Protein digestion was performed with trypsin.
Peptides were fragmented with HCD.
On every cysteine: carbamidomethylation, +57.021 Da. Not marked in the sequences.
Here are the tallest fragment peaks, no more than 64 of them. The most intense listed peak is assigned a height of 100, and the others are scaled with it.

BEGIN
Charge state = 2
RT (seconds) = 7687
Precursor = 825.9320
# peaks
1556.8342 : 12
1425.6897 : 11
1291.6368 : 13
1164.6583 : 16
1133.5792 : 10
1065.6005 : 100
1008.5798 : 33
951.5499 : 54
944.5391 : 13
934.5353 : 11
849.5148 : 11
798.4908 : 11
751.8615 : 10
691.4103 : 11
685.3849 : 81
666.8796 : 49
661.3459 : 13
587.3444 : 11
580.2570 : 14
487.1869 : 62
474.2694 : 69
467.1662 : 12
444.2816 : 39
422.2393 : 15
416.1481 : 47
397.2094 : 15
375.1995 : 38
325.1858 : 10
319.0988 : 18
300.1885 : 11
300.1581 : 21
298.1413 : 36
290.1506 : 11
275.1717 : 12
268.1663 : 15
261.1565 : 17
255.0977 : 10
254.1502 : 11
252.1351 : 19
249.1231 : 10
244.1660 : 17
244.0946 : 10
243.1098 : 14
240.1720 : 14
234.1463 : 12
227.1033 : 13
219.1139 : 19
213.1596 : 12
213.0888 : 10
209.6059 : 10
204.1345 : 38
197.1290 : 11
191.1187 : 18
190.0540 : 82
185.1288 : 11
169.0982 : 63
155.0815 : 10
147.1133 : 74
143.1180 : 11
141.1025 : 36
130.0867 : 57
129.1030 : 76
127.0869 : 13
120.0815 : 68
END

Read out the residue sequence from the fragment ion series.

The precursor at m/z 825.9320 with charge 2+ has a neutral mass of 1649.849 Da.

Starting from water plus a proton (19.018), the y series reads from the C-terminus:
y1 147.1133: +128.0955 = K
y2 261.1565: +114.0432 = N
y3 375.1995: +114.0430 = N
y4 474.2694: +99.0699 = V
y5 587.3444: +113.0750 = L/I
y(n) 951.5499: +364.2055 = a stretch of undetermined residues
y(n) 1008.5798: +57.0299 = G
y(n) 1065.6005: +57.0207 = G
y(n) 1164.6583: +99.0578 = V
Beyond the last y ion, up to the whole peptide (MH+): 486.20 = a stretch of undetermined residues

The b-ion series, read from the N-terminus, with a start of 1.007 (one proton):
b1 190.0540: +189.0467 = M(+15.99) with the terminal +42.01
b2 319.0988: +129.0448 = E
b3 416.1481: +97.0493 = P
b4 487.1869: +71.0388 = A

Together the steps give [Acetyl]-M[Oxidation]EPAVGG[364.2055]LVNNK, with each open stretch written as its mass. Any L could be I.

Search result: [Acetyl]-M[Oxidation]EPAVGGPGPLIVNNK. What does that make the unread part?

364.2055 = PGPL (calculated 364.211)
The peptide's calculated mass is 1649.845 Da.

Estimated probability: 99%
Fragment matches: {"internal GP-CO": 127.0869, "y1-H2O": 129.1030, "y1-NH3": 130.0867, "internal PA-CO": 141.1025, "y1": 147.1133, "internal GP": 155.0815, "internal PA": 169.0982, "b1": 190.0540, "internal IV": 213.1596, "internal EP": 227.1033, "internal PGP": 252.1351, "b2-CH4SO": 255.0977, "y2": 261.1565, "internal PAV": 268.1663, "internal EPA": 298.1413, "b2": 319.0988, "internal PAVG": 325.1858, "y3": 375.1995, "internal EPAV": 397.2094, "b3": 416.1481, "y4": 474.2694, "b4": 487.1869, "y5": 587.3444, "y14++": 666.8796, "y9-NH3": 934.5353, "y9": 951.5499, "y10": 1008.5798, "y11": 1065.6005, "y12": 1164.6583}